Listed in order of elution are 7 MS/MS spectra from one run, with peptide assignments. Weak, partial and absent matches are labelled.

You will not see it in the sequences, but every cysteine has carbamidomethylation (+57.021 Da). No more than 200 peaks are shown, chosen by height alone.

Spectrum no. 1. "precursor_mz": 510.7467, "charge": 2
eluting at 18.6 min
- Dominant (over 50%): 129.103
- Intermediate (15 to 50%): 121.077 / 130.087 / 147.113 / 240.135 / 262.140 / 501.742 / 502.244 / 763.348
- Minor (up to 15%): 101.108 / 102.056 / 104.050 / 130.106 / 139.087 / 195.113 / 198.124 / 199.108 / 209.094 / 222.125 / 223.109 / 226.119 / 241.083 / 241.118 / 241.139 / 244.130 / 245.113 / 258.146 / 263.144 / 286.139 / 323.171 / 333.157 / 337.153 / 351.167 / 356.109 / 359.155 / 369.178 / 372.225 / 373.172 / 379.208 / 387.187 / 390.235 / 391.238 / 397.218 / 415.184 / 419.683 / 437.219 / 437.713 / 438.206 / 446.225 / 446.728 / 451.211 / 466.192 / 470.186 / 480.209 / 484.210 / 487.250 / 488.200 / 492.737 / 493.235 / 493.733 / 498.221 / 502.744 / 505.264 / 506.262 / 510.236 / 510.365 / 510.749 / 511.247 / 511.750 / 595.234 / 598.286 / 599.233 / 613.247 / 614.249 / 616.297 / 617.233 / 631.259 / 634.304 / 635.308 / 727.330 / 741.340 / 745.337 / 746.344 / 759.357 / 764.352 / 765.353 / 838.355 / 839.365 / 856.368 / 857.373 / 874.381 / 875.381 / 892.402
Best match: EKEEDKDK, probability 99%
From protein: 26S proteasome non-ATPase regulatory subunit 2 (PSMD2, Q13200); Order taken from the database: none
Peak annotations:
mz,ion
147.11,y1
262.14,y2
390.24,y3
505.26,y4
634.30,y5
763.35,y6
446.23,y7++
258.15,b2
387.19,b3
631.26,b5
759.36,b6
874.38,b7
129.10,y1-H2O
130.09,y1-NH3
244.13,y2-H2O
245.11,y2-NH3
372.23,y3-H2O
487.25,y4-H2O
616.30,y5-H2O
745.34,y6-H2O
373.17,y6-H2O++
437.22,y7-H2O++
437.71,y7-NH3++
240.14,b2-H2O
241.12,b2-NH3
369.18,b3-H2O
498.22,b4-H2O
613.25,b5-H2O
741.34,b6-H2O
856.37,b7-H2O
102.06,a1
501.74,p-H2O++
510.75,p++
359.16,int(DKD)
488.20,int(EDKD)
101.11,immonium K
130.11,y1-H2O iso1
241.14,b2-H2O iso1
263.14,y2 iso1
391.24,y3 iso1
446.73,y7++ iso1
502.24,p-H2O++ iso1
502.74,p-H2O++ iso2
511.25,p++ iso1
511.75,p++ iso2
614.25,b5-H2O iso1
635.31,y5 iso1
746.34,y6-H2O iso1
764.35,y6 iso1
765.35,y6 iso2
857.37,b7-H2O iso1
875.38,b7 iso1

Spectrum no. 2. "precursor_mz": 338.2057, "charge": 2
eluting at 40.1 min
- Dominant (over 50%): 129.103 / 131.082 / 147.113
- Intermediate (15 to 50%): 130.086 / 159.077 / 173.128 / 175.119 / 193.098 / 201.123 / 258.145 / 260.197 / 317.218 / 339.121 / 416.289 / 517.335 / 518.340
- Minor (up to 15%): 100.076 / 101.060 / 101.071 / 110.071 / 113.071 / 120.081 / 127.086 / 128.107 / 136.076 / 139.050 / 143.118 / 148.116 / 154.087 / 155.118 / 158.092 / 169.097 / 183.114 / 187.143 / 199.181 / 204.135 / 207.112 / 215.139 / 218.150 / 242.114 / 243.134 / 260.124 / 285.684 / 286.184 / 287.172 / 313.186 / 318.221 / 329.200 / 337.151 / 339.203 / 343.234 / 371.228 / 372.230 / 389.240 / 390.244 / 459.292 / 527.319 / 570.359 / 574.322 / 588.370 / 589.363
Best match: unidentified

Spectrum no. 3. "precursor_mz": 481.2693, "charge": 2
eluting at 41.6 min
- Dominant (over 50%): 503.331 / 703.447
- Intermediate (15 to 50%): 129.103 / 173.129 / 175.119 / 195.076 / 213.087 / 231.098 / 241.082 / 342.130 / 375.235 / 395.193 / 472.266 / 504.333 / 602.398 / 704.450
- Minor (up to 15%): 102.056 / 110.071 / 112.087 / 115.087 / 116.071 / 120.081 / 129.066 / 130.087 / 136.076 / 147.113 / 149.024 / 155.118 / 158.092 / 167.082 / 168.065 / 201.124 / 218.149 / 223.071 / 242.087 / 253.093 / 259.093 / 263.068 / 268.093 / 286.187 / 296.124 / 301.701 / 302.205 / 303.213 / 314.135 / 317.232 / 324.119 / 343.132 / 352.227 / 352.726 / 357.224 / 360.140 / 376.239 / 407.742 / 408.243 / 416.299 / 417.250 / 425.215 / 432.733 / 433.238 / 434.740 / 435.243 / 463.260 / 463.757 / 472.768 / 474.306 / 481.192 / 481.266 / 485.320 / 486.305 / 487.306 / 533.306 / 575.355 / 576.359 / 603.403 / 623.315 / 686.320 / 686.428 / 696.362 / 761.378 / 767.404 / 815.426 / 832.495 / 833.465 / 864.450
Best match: EETVSLRK, probability 99%
From protein: Proteasome subunit beta type-1 (PSMB1, P20618); Order taken from the database: none
Peak annotations:
mz,ion
147.11,y1
303.21,y2
416.30,y3
503.33,y4
602.40,y5
301.70,y5++
703.45,y6
352.23,y6++
832.50,y7
259.09,b2
360.14,b3
815.43,b7
129.10,y1-H2O
130.09,y1-NH3
286.19,y2-NH3
485.32,y4-H2O
486.31,y4-NH3
407.74,y7-H2O++
241.08,b2-H2O
342.13,b3-H2O
102.06,a1
231.10,a2
472.27,p-H2O++
173.13,int(TV-CO)
201.12,int(TV)
357.22,int(SLR)
112.09,immonium R-NH3
242.09,b2-H2O iso1
343.13,b3-H2O iso1
352.73,y6++ iso1
408.24,y7-H2O++ iso1
472.77,p-H2O++ iso1
487.31,y4-NH3 iso1
504.33,y4 iso1
603.40,y5 iso1
704.45,y6 iso1

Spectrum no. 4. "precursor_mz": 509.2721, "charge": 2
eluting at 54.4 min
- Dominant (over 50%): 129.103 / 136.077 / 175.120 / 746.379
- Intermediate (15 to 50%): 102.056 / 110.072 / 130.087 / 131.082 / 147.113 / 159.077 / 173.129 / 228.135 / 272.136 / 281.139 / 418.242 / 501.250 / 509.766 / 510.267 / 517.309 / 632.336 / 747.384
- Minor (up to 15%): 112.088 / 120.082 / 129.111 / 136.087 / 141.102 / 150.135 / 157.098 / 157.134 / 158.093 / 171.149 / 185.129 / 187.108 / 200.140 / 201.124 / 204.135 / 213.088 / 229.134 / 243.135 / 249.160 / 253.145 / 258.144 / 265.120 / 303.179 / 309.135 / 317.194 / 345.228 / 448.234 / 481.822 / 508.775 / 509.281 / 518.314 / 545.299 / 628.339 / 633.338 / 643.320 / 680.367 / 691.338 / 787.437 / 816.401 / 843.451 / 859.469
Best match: SALNDVTAAR, probability 95%
From protein: Tetratricopeptide repeat protein 4 (TTC4, O95801); Order taken from the database: S1-A2
Peak annotations:
mz,ion
175.12,y1
317.19,y3
418.24,y4
517.31,y5
632.34,y6
746.38,y7
859.47,y8
159.08,b2
158.09,y1-NH3
229.13,y2-NH3
131.08,a2
112.09,immonium R-NH3
518.31,y5 iso1
633.34,y6 iso1
747.38,y7 iso1

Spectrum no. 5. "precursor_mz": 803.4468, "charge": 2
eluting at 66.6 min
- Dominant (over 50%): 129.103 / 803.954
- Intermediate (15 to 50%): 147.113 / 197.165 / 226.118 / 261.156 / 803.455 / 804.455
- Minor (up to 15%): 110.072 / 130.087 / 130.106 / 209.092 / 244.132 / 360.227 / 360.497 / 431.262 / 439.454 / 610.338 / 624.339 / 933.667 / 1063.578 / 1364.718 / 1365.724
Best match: KIATEKDFLEAVNK, probability 90%
From protein: 26S proteasome regulatory subunit 7 (PSMC2, P35998); Order taken from the database: K1-I2, A3-E5, K6-E10
Peak annotations:
mz,ion
147.11,y1
261.16,y2
360.23,y3
431.26,y4
1063.58,y9
1364.72,y12
129.10,y1-H2O
130.09,y1-NH3
244.13,y2-NH3
130.11,y1-H2O iso1
1365.72,y12 iso1

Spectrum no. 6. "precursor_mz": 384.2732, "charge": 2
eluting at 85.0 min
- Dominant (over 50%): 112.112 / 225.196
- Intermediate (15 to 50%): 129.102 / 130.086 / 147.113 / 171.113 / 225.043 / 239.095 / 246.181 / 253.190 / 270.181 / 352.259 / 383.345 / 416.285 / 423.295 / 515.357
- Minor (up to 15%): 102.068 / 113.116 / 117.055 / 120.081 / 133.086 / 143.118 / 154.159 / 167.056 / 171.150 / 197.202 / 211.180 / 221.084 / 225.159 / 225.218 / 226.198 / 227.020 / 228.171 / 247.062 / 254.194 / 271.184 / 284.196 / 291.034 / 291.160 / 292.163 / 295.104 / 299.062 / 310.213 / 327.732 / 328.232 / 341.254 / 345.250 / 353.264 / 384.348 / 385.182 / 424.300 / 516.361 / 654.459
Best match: IIPVVVK, probability 50% / anything else, probability 50%
Peak annotations:
mz,ion
147.11,y1
246.18,y2
345.25,y3
654.46,y6
327.73,y6++
423.30,b4
129.10,y1-H2O
130.09,y1-NH3
228.17,y2-H2O
328.23,y6++ iso1
424.30,b4 iso1

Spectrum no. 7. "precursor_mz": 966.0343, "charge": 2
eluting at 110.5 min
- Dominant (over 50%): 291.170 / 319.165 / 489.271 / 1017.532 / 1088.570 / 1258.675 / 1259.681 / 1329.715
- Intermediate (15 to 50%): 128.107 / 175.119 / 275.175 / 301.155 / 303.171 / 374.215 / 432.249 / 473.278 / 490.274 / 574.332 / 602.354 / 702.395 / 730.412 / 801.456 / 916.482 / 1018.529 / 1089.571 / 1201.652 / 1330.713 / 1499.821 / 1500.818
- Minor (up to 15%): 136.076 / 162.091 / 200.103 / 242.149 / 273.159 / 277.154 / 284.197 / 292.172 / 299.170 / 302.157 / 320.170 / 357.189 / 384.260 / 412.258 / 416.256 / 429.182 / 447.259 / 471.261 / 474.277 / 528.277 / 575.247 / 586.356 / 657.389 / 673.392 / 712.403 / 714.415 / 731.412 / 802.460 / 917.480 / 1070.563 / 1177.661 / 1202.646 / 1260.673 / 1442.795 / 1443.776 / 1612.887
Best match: no confident match

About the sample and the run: Source species: Homo sapiens. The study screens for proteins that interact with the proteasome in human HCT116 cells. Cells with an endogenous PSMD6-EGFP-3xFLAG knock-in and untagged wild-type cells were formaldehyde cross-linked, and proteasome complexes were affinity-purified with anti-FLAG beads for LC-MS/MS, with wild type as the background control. Sample conditions: strain: HCT116; material: cells; genotype: PSMD6-EGFP-3xFLAG knock-in (homozygous); treatment: formaldehyde cross-linking 0.2%; extract: anti-FLAG pull-down, FLAG peptide elution. Protease for the digest: trypsin. The instrument was Q Exactive, and the fragmentation method was HCD.